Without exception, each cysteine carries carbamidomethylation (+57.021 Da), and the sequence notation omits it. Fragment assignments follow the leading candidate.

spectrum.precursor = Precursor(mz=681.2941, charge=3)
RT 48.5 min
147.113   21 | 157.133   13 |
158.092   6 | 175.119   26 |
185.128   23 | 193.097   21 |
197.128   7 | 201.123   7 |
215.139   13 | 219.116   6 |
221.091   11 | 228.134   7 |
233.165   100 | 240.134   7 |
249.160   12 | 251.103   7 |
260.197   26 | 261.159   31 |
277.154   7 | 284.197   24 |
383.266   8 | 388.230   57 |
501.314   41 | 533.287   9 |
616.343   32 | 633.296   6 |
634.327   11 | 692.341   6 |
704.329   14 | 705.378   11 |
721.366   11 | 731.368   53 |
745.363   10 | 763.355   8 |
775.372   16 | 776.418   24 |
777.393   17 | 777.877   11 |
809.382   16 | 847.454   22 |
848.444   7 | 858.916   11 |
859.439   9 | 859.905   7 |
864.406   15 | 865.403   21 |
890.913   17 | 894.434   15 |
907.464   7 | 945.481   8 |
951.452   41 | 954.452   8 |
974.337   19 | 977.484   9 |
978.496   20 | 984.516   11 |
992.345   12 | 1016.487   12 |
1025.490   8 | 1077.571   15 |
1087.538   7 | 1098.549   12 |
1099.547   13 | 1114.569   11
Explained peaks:
158.09 y_1-NH3
175.12 y_1
228.13 int IGG
388.23 y_4
501.31 y_5
616.34 y_6
731.37 y_7
894.43 y_8
951.45 y_9
974.34 b_8-H2O
992.35 b_8
Likeliest peptide: EDEEKMDDVGYDDIGGVR
Posterior probability: 90%
Lower-ranked matches: none
Theoretical neutral mass: 2040.8582 Da
Precursor mass error: +1.1 ppm
Share of listed intensity explained: 29%
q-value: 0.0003
Apparently also in the isolation window: FLYSM(ox)EGVNHAAATSGEIK, 3+, precursor 680.99. Ions: y_1 147.11, y_2 260.20, b_2 261.16, y_7 705.38, y_8 776.42, y_9 847.45, y_10 984.52, y_11 1098.55

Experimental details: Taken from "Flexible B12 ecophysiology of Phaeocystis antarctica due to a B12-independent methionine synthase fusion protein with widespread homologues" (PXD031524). Sample origin: Phaeocystis antarctica. Protease for the digest: trypsin. The mass spectrometer was Q Exactive.